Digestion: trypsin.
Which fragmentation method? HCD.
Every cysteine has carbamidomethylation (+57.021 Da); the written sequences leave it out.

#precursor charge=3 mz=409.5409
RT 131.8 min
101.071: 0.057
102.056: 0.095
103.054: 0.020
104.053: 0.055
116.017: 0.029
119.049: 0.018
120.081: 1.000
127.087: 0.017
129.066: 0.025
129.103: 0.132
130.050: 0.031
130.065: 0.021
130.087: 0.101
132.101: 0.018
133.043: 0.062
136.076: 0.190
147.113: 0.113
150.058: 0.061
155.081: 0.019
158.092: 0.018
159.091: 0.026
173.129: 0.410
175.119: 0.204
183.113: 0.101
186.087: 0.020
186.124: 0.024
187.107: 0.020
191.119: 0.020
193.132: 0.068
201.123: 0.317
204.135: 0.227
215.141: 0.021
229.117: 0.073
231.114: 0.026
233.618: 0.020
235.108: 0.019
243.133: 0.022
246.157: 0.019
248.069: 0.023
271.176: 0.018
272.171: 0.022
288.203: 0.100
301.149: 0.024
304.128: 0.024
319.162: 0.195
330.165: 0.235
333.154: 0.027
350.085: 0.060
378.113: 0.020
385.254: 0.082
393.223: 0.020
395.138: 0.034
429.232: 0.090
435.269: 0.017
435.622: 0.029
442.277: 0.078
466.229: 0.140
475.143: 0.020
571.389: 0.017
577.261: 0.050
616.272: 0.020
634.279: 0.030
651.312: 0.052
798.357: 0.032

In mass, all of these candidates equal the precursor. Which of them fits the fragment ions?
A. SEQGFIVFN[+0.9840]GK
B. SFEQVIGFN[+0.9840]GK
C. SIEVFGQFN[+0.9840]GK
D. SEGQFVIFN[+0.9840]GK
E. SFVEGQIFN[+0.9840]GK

It's C: SIEVFGQFN[+0.9840]GK. Tally of matched b and y ions: 5 for A, 6 for B, 9 for C, 5 for D and 6 for E.

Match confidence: very high, 99%
Marked peaks:
mz,ion
101.071,Imm-Q
102.056,Imm-E
120.081,Imm-F
129.103,y1-H2O
130.087,y1-NH3
147.113,y1
158.092,internal GQ-CO
173.129,a2
183.113,b2-H2O
186.087,internal GQ
186.124,y2-H2O
187.107,y2-NH3
201.123,b2
204.135,y2
215.141,internal IE-CO
229.117,internal EV
233.618,y4²⁺
243.133,internal IE
301.149,y3-H2O
319.162,y3
330.165,b3
333.154,internal FGQ
429.232,b4
466.229,y4
577.261,y5-NH3
634.279,y6-NH3
651.312,y6